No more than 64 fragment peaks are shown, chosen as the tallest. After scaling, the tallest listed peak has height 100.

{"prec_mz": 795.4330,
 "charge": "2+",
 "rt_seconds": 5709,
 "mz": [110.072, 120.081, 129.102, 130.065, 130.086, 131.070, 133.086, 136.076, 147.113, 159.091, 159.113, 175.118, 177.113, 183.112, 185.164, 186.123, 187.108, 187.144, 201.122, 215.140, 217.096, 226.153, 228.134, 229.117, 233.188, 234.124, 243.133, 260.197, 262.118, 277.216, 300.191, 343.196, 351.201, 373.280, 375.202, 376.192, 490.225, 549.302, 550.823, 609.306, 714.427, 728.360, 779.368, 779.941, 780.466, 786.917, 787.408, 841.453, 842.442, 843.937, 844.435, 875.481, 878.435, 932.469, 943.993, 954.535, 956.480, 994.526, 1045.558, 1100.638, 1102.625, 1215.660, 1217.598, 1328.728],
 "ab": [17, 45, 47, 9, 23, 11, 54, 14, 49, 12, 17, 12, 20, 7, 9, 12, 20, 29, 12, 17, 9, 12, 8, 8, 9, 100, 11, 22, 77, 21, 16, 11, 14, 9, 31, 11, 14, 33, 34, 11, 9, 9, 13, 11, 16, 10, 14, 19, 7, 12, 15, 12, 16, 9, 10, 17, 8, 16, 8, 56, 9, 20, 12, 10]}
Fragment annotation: 120.081 = Imm-F; 129.102 = y(1)-18; 130.086 = y(1)-17; 147.113 = y(1); 201.122 = LD-28 internal; 215.140 = EL-28 internal; 226.153 = PK internal; 229.117 = LD internal; 234.124 = a(2); 243.133 = EL internal; 260.197 = y(2); 262.118 = b(2); 373.280 = y(3); 375.202 = b(3); 490.225 = b(4); 550.823 = y(9)^2+; 609.306 = b(10)^2+; 728.360 = PKELME internal; 786.917 = prec-17^2+; 875.481 = y(7); 1100.638 = y(9); 1215.660 = y(10); 1217.598 = b(10); 1328.728 = y(11)
Likeliest peptide: NFLDPKELMELLK
Match confidence: confident
Theoretical neutral mass: 1588.8535 Da; Intensity explained: 53%; Cleavages seen: 7 of 12; From protein: Lymphoid-specific helicase (HELLS, Q9NRZ9); Neutral mass: 1588.851 Da; Order not shown by the fragments: N1-F2, P5-K6, E7-E10

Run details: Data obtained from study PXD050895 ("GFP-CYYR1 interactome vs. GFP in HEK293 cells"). Sample: Homo sapiens. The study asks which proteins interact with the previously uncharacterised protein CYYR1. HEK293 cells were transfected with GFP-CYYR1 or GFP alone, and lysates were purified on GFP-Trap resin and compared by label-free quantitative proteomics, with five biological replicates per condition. Recorded for this sample: strain: HEK293; material: cell lysate; extract: GFP-Trap affinity pull-down. Protein digestion was performed with trypsin. Run on Q Exactive HF-X, fragmented with HCD.